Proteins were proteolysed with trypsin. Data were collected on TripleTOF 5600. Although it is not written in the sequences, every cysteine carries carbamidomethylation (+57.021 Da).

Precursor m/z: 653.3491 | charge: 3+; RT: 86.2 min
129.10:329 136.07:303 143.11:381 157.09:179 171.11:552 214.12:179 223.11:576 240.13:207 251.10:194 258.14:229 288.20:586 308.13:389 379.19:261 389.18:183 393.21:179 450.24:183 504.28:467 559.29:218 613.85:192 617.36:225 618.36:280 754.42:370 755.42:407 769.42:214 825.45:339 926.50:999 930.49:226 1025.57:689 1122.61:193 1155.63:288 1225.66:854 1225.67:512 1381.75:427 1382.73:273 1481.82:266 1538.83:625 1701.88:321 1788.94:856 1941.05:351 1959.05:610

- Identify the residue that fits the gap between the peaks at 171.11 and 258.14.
  Difference 87.03, in line with serine (S) (residue mass 87.03).

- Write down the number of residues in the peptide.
  Number of residues: 19.

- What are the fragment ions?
  136.07 is imm. Y; 171.11 is b2; 214.12 is GVG internal; 223.11 is SY-CO internal; 240.13 is b3-H2O; 251.10 is SY internal; 258.14 is b3; 288.20 is y2; 308.13 is SYG internal; 504.28 is y4; 559.29 is b6-H2O; 617.36 is y5; 754.42 is y6; 769.42 is y15^2+; 825.45 is y7; 926.50 is y8; 1025.57 is y9; 1225.66 is y11; 1381.75 is y13

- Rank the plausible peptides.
  VASYGVGVAEVTAHISELR
Confidence: very high

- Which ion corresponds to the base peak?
  Peak m/z 926.50 -> y8: the last 8 residues (TAHISELR), charge 1+.

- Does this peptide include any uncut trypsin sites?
  Missed cleavages: none.

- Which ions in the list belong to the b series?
  b2 and b3.

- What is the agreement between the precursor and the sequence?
  The theoretical value, m/z 653.3496, yields a relative error of -0.7 ppm.